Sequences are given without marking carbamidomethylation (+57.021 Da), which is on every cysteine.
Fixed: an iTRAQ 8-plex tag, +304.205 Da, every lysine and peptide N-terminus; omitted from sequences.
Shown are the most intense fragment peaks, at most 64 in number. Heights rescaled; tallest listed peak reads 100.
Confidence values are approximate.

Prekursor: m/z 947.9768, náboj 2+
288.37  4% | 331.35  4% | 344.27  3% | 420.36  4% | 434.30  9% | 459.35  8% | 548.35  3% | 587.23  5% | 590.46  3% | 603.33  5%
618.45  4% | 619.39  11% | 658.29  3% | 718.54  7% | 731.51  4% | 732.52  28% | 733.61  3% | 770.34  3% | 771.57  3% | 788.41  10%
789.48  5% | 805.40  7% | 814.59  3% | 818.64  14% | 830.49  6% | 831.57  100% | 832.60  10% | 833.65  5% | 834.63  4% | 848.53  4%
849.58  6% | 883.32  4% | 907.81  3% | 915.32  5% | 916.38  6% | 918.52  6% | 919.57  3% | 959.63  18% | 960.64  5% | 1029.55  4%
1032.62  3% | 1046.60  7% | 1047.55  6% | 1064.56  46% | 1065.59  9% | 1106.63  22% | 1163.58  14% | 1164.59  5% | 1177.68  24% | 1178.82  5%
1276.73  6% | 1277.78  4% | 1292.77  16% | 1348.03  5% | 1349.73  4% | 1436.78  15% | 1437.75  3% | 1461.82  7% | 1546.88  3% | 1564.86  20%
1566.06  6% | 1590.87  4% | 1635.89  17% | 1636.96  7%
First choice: ENALVQM[+15.9949]ADGSQAQL
Reliability: 0.99
Share of listed intensity explained: 77%; Bonds covered: 13 of 14; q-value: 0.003; Source protein: Polypyrimidine tract-binding protein 1 (Ptbp1, Q00438); Residues: 400-414; Specificity: one end was not made by the enzyme
Interpreted peaks: b5 = 831.57; y10 = 1064.56; b4 = 732.52; b8 = 1177.68; b7 = 1106.63; b12 = 1564.86; b6 = 959.63; b13 = 1635.89; b9 = 1292.77; b11 = 1436.78; y11 = 1163.58; b3 = 619.39; b5 13C = 832.60; b1 = 434.30; y10 13C = 1065.59; y4 = 459.35; y14 = 1461.82; b13 13C = 1636.96; y7 = 718.54; y10-H2O = 1046.60; b12 13C = 1566.06; y9-H2O = 918.52; y12 = 1276.73; y11 13C = 1164.59; b6 13C = 960.64; b8 13C = 1178.82; y6 = 603.33; y12 13C = 1277.78; y3 = 331.35; b10 = 1349.73; y9-H2O 13C = 919.57; b5-NH3 = 814.59; b11 13C = 1437.75; b4 13C = 733.61; b2 = 548.35; b12-H2O = 1546.88

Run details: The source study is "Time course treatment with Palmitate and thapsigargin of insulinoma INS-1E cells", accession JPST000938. This one is from Rattus rattus. Sample conditions: material: INS-1E insulinoma cells; strain: INS-1E. Proteolysis was carried out with trypsin. The instrument was LTQ Orbitrap Velos, and the fragmentation method was CID. MS2 resolution: low (0.5 m/z tolerance).